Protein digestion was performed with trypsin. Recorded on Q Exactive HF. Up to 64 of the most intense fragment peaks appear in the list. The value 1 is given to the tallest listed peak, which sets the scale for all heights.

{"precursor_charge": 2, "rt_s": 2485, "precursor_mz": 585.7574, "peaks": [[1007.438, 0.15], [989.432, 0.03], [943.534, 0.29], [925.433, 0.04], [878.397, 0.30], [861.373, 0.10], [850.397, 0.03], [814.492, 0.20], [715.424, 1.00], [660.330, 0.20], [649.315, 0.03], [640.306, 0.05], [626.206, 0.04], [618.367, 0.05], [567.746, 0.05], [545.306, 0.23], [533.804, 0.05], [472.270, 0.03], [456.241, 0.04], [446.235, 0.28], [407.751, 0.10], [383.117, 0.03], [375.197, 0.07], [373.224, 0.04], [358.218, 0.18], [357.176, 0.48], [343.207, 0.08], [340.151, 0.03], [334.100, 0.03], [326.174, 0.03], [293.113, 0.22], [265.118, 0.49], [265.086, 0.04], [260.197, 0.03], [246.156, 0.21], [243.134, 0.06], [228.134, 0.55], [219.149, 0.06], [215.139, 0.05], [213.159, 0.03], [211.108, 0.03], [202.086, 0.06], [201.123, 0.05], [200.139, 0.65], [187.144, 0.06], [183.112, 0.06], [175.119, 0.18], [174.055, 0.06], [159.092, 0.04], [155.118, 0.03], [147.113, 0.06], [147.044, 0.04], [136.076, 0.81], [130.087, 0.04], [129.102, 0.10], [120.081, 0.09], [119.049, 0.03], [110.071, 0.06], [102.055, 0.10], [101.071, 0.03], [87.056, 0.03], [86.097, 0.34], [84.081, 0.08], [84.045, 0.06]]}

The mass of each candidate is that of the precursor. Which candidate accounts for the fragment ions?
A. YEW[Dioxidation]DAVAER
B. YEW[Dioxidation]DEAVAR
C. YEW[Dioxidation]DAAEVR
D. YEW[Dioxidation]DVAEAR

D, that is, YEW[Dioxidation]DVAEAR.

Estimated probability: 0.90
Ion assignments:
* 175.119 = y1
* 246.156 = y2
* 375.197 = y3
* 446.235 = y4
* 545.306 = y5
* 660.330 = y6
* 878.397 = y7
* 1007.438 = y8
* 293.113 = b2
* 626.206 = b4
* 861.373 = y7-17
* 989.432 = y8-18
* 265.118 = a2
* 84.045 = imm E-18
* 102.055 = imm E
* 136.076 = imm Y
* 159.092 = imm W